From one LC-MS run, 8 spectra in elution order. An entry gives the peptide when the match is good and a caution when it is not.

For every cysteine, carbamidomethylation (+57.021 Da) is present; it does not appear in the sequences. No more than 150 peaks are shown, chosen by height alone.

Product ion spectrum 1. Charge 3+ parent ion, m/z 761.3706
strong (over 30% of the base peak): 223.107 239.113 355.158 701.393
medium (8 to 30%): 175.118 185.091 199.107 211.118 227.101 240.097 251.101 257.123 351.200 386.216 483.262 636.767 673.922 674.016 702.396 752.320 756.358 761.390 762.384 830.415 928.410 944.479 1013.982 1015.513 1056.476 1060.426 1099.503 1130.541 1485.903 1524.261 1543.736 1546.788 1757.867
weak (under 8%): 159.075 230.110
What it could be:
1. QQPEQKPTSQDANEPSLQTR - strong, 90%
Precursor mass error: -1.5 ppm; Protein: Uncharacterized protein (PHATRDRAFT_49022, B7G983); Observed mass: 2281.090 Da
Peaks accounted for:
m/z 175.118: y1
m/z 701.393: y6
m/z 351.200: y6 2+
m/z 944.479: y8
m/z 1015.513: y9
m/z 1130.541: y10
m/z 1543.736: y14
m/z 257.123: b2
m/z 386.216: y3-H2O
m/z 239.113: b2-H2O
m/z 240.097: b2-NH3
m/z 185.091: internal PS
m/z 199.107: internal PT
m/z 227.101: internal PE
m/z 355.158: internal QPE
m/z 702.396: y6 iso1

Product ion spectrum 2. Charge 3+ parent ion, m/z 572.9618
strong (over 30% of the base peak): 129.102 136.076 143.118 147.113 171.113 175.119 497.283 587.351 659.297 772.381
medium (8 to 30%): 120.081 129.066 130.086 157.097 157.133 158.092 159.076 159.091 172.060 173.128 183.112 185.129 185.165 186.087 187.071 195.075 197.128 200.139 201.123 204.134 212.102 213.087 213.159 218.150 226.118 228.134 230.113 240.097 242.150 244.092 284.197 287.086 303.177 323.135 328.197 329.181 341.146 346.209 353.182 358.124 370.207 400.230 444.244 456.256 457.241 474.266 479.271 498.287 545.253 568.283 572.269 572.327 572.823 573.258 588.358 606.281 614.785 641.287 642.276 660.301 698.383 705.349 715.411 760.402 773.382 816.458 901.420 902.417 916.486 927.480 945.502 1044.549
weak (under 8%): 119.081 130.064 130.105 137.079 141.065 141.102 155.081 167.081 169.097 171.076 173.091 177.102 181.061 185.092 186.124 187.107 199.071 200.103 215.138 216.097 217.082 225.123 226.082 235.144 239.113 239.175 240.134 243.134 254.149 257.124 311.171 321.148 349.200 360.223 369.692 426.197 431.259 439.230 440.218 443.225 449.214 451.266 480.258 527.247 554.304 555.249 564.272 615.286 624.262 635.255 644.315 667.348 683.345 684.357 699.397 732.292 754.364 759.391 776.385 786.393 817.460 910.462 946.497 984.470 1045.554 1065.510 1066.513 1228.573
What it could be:
1. KAENESLETQLQQAK - very strong, 99%
Precursor mass error: -3.2 ppm; Protein: BHLH domain-containing protein (PTTT1_LOCUS23165, A0A8J9SM20); Observed mass: 1715.864 Da
Peaks accounted for:
m/z 147.113: y1
m/z 218.150: y2
m/z 346.209: y3
m/z 474.266: y4
m/z 587.351: y5
m/z 715.411: y6
m/z 816.458: y7
m/z 945.502: y8
m/z 200.139: b2
m/z 329.181: b3
m/z 443.225: b4
m/z 659.297: b6
m/z 772.381: b7
m/z 901.420: b8
m/z 129.102: y1-H2O
m/z 130.086: y1-NH3
m/z 201.123: y2-NH3
m/z 328.197: y3-H2O
m/z 456.256: y4-H2O
m/z 457.241: y4-NH3
m/z 698.383: y6-NH3
m/z 927.480: y8-H2O
m/z 183.112: b2-NH3
m/z 311.171: b3-H2O
m/z 426.197: b4-NH3
m/z 641.287: b6-H2O
m/z 642.276: b6-NH3
m/z 321.148: b6-H2O 2+
m/z 754.364: b7-H2O
m/z 984.470: b9-H2O
m/z 370.207: internal QLQ
m/z 130.105: y1-H2O iso1
m/z 588.358: y5 iso1
m/z 660.301: b6 iso1
m/z 773.382: b7 iso1
m/z 817.460: y7 iso1
m/z 902.417: b8 iso1

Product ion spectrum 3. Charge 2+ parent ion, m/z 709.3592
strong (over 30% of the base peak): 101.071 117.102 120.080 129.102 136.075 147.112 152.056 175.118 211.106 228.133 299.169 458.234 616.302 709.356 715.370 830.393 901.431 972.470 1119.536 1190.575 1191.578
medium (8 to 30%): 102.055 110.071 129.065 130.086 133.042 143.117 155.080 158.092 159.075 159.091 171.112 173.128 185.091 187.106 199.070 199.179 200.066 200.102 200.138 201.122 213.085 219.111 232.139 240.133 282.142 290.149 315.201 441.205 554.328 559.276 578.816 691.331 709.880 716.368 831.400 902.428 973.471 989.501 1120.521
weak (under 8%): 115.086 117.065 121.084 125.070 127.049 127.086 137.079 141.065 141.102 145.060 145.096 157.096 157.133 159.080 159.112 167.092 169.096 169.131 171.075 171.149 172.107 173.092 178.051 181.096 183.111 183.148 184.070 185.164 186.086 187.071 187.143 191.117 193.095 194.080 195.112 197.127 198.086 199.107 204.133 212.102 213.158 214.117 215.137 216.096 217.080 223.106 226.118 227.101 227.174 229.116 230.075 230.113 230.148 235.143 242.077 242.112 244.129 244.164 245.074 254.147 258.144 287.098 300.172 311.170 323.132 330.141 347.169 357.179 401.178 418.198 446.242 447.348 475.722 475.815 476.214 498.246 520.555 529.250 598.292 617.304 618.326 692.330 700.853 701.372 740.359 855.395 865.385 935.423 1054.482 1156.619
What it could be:
1. VQAFAADVGTPEGR - very strong, 99%
Precursor mass error: +2.9 ppm; Protein: NAD(P)-binding protein (PTTT1_LOCUS8680, A0A8J9SQ72); Observed mass: 1416.704 Da
Peaks accounted for:
m/z 175.118: y1
m/z 232.139: y2
m/z 458.234: y4
m/z 559.276: y5
m/z 616.302: y6
m/z 715.370: y7
m/z 830.393: y8
m/z 901.431: y9
m/z 972.470: y10
m/z 1119.536: y11
m/z 1190.575: y12
m/z 228.133: b2
m/z 299.169: b3
m/z 446.242: b4
m/z 158.092: y1-NH3
m/z 441.205: y4-NH3
m/z 598.292: y6-H2O
m/z 211.106: b2-NH3
m/z 282.142: b3-NH3
m/z 200.138: a2
m/z 709.356: parent 2+
m/z 129.102: internal VG-CO
m/z 141.065: internal GT-H2O
m/z 157.096: internal VG
m/z 159.075: internal GT
m/z 171.112: internal TP-CO
m/z 172.107: internal QA-CO
m/z 181.096: internal TP-H2O
m/z 187.071: internal AD
m/z 191.117: internal AF-CO
m/z 199.107: internal TP
m/z 200.102: internal QA
m/z 219.111: internal AF
m/z 227.101: internal PE
m/z 240.133: internal VGT-H2O
m/z 258.144: internal VGT
m/z 290.149: internal AFA
m/z 347.169: internal QAF
m/z 101.071: imm. Q
m/z 102.055: imm. E
m/z 120.080: imm. F
m/z 121.084: imm. F iso1
m/z 300.172: b3 iso1
m/z 617.304: y6 iso1
m/z 716.368: y7 iso1
m/z 831.400: y8 iso1
m/z 902.428: y9 iso1
m/z 973.471: y10 iso1
m/z 1191.578: y12 iso1

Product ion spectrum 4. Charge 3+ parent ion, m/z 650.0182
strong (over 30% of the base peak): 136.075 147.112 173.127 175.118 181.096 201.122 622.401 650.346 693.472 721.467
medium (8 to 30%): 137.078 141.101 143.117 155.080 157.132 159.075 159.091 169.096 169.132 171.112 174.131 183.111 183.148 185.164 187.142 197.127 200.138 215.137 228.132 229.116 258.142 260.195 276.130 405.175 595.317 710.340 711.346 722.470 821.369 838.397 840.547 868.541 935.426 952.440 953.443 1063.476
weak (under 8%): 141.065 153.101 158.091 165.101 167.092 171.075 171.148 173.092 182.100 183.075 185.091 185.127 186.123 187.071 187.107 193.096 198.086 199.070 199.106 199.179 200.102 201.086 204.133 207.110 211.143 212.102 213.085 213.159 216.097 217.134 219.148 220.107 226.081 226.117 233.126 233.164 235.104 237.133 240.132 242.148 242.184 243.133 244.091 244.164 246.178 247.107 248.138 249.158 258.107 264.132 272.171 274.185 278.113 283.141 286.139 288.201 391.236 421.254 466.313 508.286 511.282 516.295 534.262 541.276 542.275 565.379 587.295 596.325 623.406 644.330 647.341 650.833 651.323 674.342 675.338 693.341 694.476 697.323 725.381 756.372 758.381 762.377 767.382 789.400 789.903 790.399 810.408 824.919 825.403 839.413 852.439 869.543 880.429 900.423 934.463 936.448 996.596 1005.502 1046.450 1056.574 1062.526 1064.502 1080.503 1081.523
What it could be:
1. RPLVVGVFQNQDSSFVR - very strong, 99%
Precursor mass error: +0.1 ppm; Observed mass: 1947.033 Da
Peaks accounted for:
m/z 175.118: y1
m/z 274.185: y2
m/z 421.254: y3
m/z 508.286: y4
m/z 595.317: y5
m/z 710.340: y6
m/z 838.397: y7
m/z 952.440: y8
m/z 1080.503: y9
m/z 466.313: b4
m/z 565.379: b5
m/z 622.401: b6
m/z 721.467: b7
m/z 868.541: b8
m/z 996.596: b9
m/z 158.091: y1-NH3
m/z 821.369: y7-NH3
m/z 935.426: y8-NH3
m/z 1063.476: y9-NH3
m/z 237.133: b2-NH3
m/z 693.472: a7
m/z 840.547: a8
m/z 644.330: parent-NH3 3+
m/z 596.325: y5 iso1
m/z 623.406: b6 iso1
m/z 694.476: a7 iso1
m/z 711.346: y6 iso1
m/z 722.470: b7 iso1
m/z 869.543: b8 iso1
m/z 953.443: y8 iso1

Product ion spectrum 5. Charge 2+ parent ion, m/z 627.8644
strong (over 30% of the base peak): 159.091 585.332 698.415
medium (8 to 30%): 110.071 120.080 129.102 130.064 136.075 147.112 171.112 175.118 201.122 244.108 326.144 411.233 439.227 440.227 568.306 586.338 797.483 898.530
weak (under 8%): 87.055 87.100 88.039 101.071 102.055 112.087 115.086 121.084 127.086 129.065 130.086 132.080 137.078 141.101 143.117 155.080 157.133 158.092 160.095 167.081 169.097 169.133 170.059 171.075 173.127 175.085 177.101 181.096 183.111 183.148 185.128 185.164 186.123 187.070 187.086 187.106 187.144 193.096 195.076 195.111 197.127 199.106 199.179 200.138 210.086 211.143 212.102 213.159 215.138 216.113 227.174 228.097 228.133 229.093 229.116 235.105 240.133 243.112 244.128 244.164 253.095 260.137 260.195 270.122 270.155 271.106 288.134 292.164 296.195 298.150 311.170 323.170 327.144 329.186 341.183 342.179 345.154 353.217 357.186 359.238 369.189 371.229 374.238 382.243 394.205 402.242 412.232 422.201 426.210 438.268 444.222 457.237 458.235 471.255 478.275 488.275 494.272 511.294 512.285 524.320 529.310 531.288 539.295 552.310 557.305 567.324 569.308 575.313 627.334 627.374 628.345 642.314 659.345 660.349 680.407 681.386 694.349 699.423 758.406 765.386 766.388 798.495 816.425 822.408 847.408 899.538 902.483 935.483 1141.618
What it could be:
1. LGWTVIPNNLK - very strong, 99%
Precursor mass error: +0.8 ppm; Protein: Aminotransferase class I/classII large domain-containing protein (PHATRDRAFT_22909, B7G959); Observed mass: 1253.714 Da
Peaks accounted for:
m/z 147.112: y1
m/z 260.195: y2
m/z 374.238: y3
m/z 488.275: y4
m/z 585.332: y5
m/z 698.415: y6
m/z 797.483: y7
m/z 898.530: y8
m/z 171.112: b2
m/z 357.186: b3
m/z 458.235: b4
m/z 557.305: b5
m/z 129.102: y1-H2O
m/z 130.086: y1-NH3
m/z 471.255: y4-NH3
m/z 568.306: y5-NH3
m/z 681.386: y6-NH3
m/z 539.295: b5-H2O
m/z 143.117: a2
m/z 529.310: a5
m/z 173.127: internal TV-CO
m/z 183.111: internal TV-H2O
m/z 183.148: internal IP-CO
m/z 185.164: internal VI-CO
m/z 200.138: internal NL-CO
m/z 201.122: internal TV
m/z 211.143: internal IP
m/z 212.102: internal PN
m/z 213.159: internal VI
m/z 216.113: internal GW-CO
m/z 228.133: internal NL
m/z 229.093: internal NN
m/z 244.108: internal GW
m/z 260.137: internal WT-CO
m/z 270.122: internal WT-H2O
m/z 288.134: internal WT
m/z 326.144: internal PNN
m/z 327.144: internal GWT-H2O
m/z 345.154: internal GWT
m/z 439.227: internal IPNN
m/z 444.222: internal GWTV
m/z 87.055: imm. N
m/z 159.091: imm. W
m/z 160.095: imm. W iso1
m/z 569.308: y5-NH3 iso1
m/z 586.338: y5 iso1
m/z 699.423: y6 iso1
m/z 899.538: y8 iso1

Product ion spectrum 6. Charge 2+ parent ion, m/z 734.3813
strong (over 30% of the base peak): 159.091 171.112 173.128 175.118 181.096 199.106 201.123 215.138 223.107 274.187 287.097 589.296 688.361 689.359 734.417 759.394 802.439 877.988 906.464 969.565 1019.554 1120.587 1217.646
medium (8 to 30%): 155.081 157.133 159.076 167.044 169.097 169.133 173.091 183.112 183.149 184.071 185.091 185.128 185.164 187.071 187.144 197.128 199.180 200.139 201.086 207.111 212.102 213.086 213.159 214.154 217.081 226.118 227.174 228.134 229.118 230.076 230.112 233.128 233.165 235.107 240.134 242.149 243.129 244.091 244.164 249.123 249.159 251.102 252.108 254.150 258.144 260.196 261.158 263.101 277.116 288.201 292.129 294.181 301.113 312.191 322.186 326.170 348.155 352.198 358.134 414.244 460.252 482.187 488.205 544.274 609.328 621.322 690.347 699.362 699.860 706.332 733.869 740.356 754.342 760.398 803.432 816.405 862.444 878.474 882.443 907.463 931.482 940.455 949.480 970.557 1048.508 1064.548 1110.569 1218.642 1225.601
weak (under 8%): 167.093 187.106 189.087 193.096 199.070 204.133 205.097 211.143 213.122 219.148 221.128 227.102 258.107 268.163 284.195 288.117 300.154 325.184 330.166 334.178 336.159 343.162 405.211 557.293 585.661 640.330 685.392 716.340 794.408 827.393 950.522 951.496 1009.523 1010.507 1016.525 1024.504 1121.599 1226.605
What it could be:
1. SYPTLFAVAEDVR - very strong, 99%
Precursor mass error: +5.1 ppm; Protein: Bromo domain-containing protein (PTTT1_LOCUS29840, A0A8J9S8Y1); Observed mass: 1466.748 Da
Peaks accounted for:
m/z 175.118: y1
m/z 274.187: y2
m/z 589.296: y5
m/z 688.361: y6
m/z 759.394: y7
m/z 906.464: y8
m/z 1019.554: y9
m/z 1120.587: y10
m/z 1217.646: y11
m/z 609.328: y11 2+
m/z 251.102: b2
m/z 348.155: b3
m/z 544.274: b5-H2O
m/z 223.107: a2
m/z 242.149: internal AVA
m/z 294.181: internal PTL-H2O
m/z 300.154: internal VAE
m/z 312.191: internal PTL
m/z 689.359: y6 iso1
m/z 760.398: y7 iso1
m/z 907.463: y8 iso1
m/z 1121.599: y10 iso1
m/z 1218.642: y11 iso1

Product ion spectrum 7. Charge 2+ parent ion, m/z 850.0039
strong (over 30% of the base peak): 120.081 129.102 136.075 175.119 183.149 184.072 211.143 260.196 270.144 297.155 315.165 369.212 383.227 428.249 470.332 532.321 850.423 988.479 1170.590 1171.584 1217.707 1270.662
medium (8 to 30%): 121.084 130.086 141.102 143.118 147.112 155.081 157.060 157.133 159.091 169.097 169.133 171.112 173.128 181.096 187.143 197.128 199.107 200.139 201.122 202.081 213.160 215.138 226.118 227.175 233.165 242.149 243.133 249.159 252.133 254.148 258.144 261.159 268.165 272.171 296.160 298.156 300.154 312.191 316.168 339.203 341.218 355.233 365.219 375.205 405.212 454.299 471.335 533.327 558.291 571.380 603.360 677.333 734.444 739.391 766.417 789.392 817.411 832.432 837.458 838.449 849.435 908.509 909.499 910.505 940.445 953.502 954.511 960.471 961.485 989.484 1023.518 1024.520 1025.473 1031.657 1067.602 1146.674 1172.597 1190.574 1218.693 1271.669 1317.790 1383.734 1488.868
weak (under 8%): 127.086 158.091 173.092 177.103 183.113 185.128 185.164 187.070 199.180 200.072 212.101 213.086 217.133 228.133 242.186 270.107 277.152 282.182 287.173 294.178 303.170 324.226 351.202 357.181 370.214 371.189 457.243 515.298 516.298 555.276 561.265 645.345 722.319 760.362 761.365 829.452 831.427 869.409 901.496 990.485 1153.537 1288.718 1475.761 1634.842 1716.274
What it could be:
1. LPTAVADALLYTPILK - very strong, 99%
Precursor mass error: -2.1 ppm; Protein: Acyltransferase (DGAT2, I6QM80); Observed mass: 1697.993 Da
Peaks accounted for:
m/z 147.112: y1
m/z 260.196: y2
m/z 470.332: y4
m/z 571.380: y5
m/z 734.444: y6
m/z 1031.657: y9
m/z 1146.674: y10
m/z 1217.707: y11
m/z 1488.868: y14
m/z 211.143: b2
m/z 312.191: b3
m/z 383.227: b4
m/z 739.391: b8
m/z 129.102: y1-H2O
m/z 130.086: y1-NH3
m/z 242.186: y2-H2O
m/z 294.178: b3-H2O
m/z 365.219: b4-H2O
m/z 183.149: a2
m/z 355.233: a4
m/z 242.149: internal AVA
m/z 252.133: internal PTA-H2O
m/z 270.144: internal PTA
m/z 300.154: internal DAL
m/z 324.226: internal PIL
m/z 369.212: internal PTAV
m/z 371.189: internal ADAL
m/z 555.276: internal PTAVAD
m/z 136.075: imm. Y
m/z 370.214: internal PTAV iso1
m/z 471.335: y4 iso1

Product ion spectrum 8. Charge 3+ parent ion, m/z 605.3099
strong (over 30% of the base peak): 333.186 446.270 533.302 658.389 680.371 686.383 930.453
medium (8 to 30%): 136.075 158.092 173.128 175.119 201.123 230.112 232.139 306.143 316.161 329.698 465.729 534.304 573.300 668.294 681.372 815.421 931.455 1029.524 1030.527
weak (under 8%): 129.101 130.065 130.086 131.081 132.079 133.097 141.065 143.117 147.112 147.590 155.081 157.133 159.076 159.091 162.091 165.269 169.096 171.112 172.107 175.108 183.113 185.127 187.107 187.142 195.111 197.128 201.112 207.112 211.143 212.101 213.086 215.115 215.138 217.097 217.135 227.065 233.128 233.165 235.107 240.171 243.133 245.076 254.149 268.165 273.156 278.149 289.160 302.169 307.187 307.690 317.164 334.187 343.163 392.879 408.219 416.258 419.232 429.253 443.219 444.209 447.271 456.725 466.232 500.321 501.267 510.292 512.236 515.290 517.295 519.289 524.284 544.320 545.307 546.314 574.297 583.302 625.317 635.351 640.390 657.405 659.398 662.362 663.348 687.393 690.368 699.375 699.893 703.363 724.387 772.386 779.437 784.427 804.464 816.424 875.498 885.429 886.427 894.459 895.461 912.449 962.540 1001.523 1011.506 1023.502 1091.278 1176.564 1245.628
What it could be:
1. FLGAVGIETADAFLSM[Oxidation]R - weak, 45%
Observed mass: 1812.908 Da
Peaks accounted for:
m/z 175.119: y1
m/z 545.307: b6
m/z 658.389: b7
m/z 158.092: y1-NH3
m/z 640.390: b7-H2O
m/z 233.165: a2
m/z 546.314: b6 iso1
m/z 659.398: b7 iso1

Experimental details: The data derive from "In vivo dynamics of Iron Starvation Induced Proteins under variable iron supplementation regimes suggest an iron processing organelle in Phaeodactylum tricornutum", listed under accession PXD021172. The sample is from Phaeodactylum tricornutum. Proteolytic enzyme: trypsin. The mass spectrometer used for acquisition was Q Exactive Plus.